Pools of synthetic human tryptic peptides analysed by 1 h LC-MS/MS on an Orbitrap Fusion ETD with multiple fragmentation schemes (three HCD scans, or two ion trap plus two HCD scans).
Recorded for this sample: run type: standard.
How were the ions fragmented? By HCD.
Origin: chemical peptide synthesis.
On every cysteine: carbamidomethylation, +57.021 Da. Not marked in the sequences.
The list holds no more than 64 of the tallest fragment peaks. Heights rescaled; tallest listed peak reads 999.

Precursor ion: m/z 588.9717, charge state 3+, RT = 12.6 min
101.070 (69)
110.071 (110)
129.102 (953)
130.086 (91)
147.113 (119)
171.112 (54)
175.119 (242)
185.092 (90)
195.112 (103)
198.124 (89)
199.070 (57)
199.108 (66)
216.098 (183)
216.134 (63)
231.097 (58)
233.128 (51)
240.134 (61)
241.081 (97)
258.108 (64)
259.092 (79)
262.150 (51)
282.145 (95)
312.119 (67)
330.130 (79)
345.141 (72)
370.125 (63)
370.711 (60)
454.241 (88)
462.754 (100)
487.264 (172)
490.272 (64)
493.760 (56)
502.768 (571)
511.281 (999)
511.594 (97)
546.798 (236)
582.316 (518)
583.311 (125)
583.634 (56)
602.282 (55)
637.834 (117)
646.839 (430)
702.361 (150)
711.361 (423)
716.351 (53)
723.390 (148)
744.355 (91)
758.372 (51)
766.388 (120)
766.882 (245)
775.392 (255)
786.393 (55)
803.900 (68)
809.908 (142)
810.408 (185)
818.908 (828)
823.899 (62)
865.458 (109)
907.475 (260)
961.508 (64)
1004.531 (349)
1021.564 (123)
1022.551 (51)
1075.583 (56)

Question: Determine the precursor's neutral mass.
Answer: Using (m/z − 1.00728) × 3, the mass is 1763.893 Da.

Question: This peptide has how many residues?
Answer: It contains 16 residues.

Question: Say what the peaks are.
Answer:
m/z 101.070: immonium Q
m/z 175.119: y1
m/z 185.092: int. PS
m/z 195.112: int. PP
m/z 198.124: b2-H2O
m/z 199.108: b2-NH3
m/z 216.098: int. SQ
m/z 216.134: b2
m/z 231.097: int. EE-CO
m/z 240.134: int. AAP
m/z 241.081: int. EE-H2O
m/z 258.108: int. QE
m/z 259.092: int. EE
m/z 262.150: y2
m/z 282.145: int. PPS
m/z 312.119: int. EEA-H2O
m/z 330.130: int. EEA
m/z 345.141: int. SQE
m/z 370.711: y6^2+
m/z 454.241: y8-NH3^2+
m/z 462.754: y8^2+
m/z 487.264: y4
m/z 502.768: y9-NH3^2+
m/z 511.281: y9^2+
m/z 546.798: y10^2+
m/z 582.316: y11^2+
m/z 602.282: b5
m/z 637.834: y12-H2O^2+
m/z 646.839: y12^2+
m/z 702.361: y13-H2O^2+
m/z 711.361: y13^2+
m/z 723.390: y6-NH3
m/z 744.355: b7
m/z 766.388: y14-H2O^2+
m/z 766.882: y14-NH3^2+
m/z 775.392: y14^2+
m/z 809.908: y15-H2O^2+
m/z 810.408: y15-H2O^2+ 13C
m/z 818.908: y15^2+
m/z 907.475: y8-NH3
m/z 1004.531: y9-NH3
m/z 1021.564: y9

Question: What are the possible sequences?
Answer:
* KSQEEAAPPSPRPQSR | 99%

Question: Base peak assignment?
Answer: m/z 511.281 is identified as y9^2+, representing the last 9 residues (PPSPRPQSR), charge 2+.

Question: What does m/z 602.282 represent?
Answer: For m/z 602.282, the assignment is b5: the first 5 residues (KSQEE), charge 1+.

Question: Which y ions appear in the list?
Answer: y1, y2, y4, y6, y8, y9, y10, y11, y12, y13, y14 and y15.

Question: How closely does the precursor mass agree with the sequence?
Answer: The calculated m/z equals 588.9711; accordingly, the error equals +1.0 ppm.